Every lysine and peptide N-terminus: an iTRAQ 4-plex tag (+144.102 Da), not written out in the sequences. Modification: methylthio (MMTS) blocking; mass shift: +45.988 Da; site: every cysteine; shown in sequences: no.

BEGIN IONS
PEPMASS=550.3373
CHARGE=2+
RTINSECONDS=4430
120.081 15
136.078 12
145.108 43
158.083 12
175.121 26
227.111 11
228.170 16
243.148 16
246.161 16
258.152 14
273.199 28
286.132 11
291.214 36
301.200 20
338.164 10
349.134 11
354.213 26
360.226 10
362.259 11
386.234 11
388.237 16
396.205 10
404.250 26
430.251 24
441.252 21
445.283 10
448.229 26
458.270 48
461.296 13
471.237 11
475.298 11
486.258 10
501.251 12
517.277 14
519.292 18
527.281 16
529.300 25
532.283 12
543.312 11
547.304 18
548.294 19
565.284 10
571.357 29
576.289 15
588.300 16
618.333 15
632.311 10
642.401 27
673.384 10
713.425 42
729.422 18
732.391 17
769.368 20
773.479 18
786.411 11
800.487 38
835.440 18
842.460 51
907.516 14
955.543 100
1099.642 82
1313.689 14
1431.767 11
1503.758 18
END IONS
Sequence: LEALASPVR (prob. 90%)
Modifications: only the fixed ones
Monoisotopic mass: 1098.6519 Da
Precursor error: +7.4 ppm
Explained intensity: 28%
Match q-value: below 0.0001
Order taken from the database: P7-V8
Interpreted peaks: {"145.108": "whole tag", "175.121": "y1", "354.213": "y3-NH3", "441.252": "y4-NH3", "458.270": "b3", "529.300": "y5", "571.357": "b4", "642.401": "b5", "713.425": "y7", "729.422": "b6", "842.460": "y8", "907.516": "b8-H2O"}

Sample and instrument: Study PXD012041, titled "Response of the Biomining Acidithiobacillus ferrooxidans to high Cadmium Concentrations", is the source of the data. Source species: Acidithiobacillus ferrooxidans ATCC 53993. Recorded for this sample: strain: ATCC 53993; material: cells; itraq mix: control (114), adapted to 100 mM CdSO4 (115), 60 min shock in 75 mM CdSO4 (116). Peptides were generated by digestion with trypsin. Run on TripleTOF 5600.